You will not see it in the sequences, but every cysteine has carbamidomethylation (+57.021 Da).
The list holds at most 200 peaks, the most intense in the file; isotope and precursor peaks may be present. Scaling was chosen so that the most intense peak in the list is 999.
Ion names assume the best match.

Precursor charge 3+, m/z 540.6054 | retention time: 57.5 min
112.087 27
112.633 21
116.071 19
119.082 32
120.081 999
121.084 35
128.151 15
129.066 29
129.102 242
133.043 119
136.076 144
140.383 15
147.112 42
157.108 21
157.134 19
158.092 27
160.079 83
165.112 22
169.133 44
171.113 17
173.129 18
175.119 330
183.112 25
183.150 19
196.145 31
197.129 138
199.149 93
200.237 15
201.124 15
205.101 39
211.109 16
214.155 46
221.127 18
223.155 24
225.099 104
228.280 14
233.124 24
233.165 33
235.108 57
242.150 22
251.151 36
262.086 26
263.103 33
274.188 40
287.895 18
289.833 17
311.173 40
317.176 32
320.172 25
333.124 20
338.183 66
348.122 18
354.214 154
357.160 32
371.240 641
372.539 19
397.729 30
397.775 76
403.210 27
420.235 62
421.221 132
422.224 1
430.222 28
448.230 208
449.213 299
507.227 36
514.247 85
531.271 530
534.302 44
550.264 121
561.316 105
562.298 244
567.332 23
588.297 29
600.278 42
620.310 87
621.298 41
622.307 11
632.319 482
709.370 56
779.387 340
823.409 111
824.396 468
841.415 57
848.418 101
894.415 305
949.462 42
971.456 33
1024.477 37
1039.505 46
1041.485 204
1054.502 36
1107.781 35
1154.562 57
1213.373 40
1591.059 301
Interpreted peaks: y_1 +R 175.12 | y_2 +V 274.19 | y_3 +P 371.24 | y_4 +C 531.27 | y_5 +T 632.32 | y_6 +F 779.39 | y_7 +D 894.42 | y_8 +F 1041.49 | y_9 +L 1154.56 | b_2 +QL 242.15 | b_7 841.42 | y_1-H2O 157.11 | y_1-NH3 158.09 | y_3-NH3 354.21 | y_4-NH3 514.25 | b_3-H2O 311.17 | b_4-H2O 448.23 | b_4-NH3 449.21 | b_5-H2O 561.32 | b_5-NH3 562.30 | b_6-NH3 709.37 | b_7-H2O 823.41 | b_7-NH3 824.40 | b_8-NH3 971.46 | a_2 214.16 | int PV-CO 169.13 | int LS-CO 173.13 | int LS-H2O 183.11 | int PV 197.13 | int LS 201.12 | int HL-CO 223.16 | int SH 225.10 | int FD-CO 235.11 | int HL 251.15 | int TC 262.09 | int FD 263.10 | int LSH-H2O 320.17 | int LSH 338.18 | int CPV 357.16 | immonium R-NH3 112.09 | immonium F 120.08 | immonium C(cam) 133.04 | immonium F isotope 121.08
Top candidate: QLSHLFDFTCPVR
Probability: 99%
Modifications: only the fixed ones
Elemental formula: C73H110N20O20S
Matched intensity: 72%
Cleavages seen: 10 of 12
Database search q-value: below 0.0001
Protein's organism: Schistosoma mansoni
Order not fixed by the main ion series: Q1-L2, S3-H4

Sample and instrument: The biological material was derived from Schistosoma mansoni. Recorded for this sample: material: esophageal fragment; time: adult, 45 days after mouse infection. Protein digestion was performed with trypsin.